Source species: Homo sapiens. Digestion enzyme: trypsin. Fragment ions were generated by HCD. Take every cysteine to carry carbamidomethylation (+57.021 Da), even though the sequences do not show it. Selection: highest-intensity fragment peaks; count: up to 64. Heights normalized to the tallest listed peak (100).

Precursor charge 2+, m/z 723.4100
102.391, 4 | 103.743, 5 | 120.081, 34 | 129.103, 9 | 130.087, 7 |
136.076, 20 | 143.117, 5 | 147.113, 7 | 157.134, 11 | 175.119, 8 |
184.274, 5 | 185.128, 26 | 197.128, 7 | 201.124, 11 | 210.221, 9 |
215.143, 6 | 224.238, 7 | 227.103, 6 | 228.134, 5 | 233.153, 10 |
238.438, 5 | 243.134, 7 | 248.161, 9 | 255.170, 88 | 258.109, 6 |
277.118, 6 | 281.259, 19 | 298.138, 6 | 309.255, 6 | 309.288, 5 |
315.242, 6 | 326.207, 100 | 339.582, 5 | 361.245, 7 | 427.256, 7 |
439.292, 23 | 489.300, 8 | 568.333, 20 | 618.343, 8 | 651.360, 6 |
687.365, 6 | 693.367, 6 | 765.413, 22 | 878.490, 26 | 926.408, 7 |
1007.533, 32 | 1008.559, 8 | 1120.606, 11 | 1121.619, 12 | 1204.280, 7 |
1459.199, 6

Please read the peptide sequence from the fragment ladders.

Neutral mass 1444.805 Da (precursor m/z 723.4100, 2+).

The y ions, taken from the C-terminus, build up from water plus a proton (19.018):
y1 147.113: +128.095 = K
y2 248.161: +101.048 = T
y3 361.245: +113.084 = L/I
y4 489.300: +128.055 = Q
y5 618.343: +129.043 = E
y6 765.413: +147.070 = F
y7 878.490: +113.077 = L/I
y8 1007.533: +129.043 = E
Last y -> MH+ (whole peptide): 438.28 = a gap of unknown composition

From a start of one proton (1.007), the b ions read from the N-terminal end:
b? 255.170: +254.163 = a gap of unknown composition
b? 326.207: +71.037 = A
b? 439.292: +113.085 = L/I
b? 568.333: +129.041 = E

These singly charged ions give only part of the sequence: [gap 254.163]ALELFEQLTK. L is written for L/I.

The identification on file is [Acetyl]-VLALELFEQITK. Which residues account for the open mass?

[Acetyl]-VL accounts for the 254.163 gap (calc. 254.163).
Peptide mass: 1444.818 Da (calculated).

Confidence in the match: probable, 90%
Peak identities: 326.21 = b3, 255.17 = b2, 120.08 = imm F, 1007.53 = y8, 185.13 = int. LA, 878.49 = y7, 439.29 = b4, 765.41 = y6, 568.33 = b5, 157.13 = int. LA-CO, 248.16 = y2, 129.10 = y1-H2O, 618.34 = y5, 489.30 = y4, 243.13 = int. LE, 130.09 = y1-NH3, 427.26 = int. LALE, 147.11 = y1, 361.25 = y3, 277.12 = int. FE, 258.11 = int. EQ